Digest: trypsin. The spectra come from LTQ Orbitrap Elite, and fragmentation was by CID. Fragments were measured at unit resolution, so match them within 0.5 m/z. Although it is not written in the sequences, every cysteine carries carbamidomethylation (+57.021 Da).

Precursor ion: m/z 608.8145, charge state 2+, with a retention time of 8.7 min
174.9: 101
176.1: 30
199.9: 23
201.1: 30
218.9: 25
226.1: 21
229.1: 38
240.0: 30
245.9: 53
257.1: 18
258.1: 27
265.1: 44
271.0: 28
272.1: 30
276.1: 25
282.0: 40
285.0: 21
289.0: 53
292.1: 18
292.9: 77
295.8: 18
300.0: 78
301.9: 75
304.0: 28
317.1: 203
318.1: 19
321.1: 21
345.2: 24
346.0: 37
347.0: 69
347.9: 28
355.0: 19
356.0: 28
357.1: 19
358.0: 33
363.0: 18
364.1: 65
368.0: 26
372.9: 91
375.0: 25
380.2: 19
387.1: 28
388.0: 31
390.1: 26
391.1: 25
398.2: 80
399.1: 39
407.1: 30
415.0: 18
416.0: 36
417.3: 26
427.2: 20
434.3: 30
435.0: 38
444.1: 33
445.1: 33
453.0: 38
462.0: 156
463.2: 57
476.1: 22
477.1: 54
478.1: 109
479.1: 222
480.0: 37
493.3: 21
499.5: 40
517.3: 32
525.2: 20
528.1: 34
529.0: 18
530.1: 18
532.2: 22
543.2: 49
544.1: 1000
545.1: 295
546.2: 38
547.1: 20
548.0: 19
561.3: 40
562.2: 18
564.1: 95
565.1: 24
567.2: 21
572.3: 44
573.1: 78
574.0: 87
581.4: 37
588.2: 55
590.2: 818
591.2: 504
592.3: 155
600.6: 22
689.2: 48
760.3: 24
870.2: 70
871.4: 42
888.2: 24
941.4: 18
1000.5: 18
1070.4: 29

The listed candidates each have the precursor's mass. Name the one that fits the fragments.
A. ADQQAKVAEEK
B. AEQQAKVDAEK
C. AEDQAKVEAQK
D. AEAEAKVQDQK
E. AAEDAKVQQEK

Candidate B.

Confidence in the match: confident, 99%
Assignments: 201.1 (b2); 276.1 (y2); 347.0 (y3); 444.1 (y4-H2O); 462.0 (y4); 463.2 (y4 isotope); 528.1 (b5); 544.1 (y5-NH3); 545.1 (y5-NH3 isotope); 564.1 (y10-H2O++); 689.2 (y6); 760.3 (y7); 888.2 (y8); 1070.4 (b10)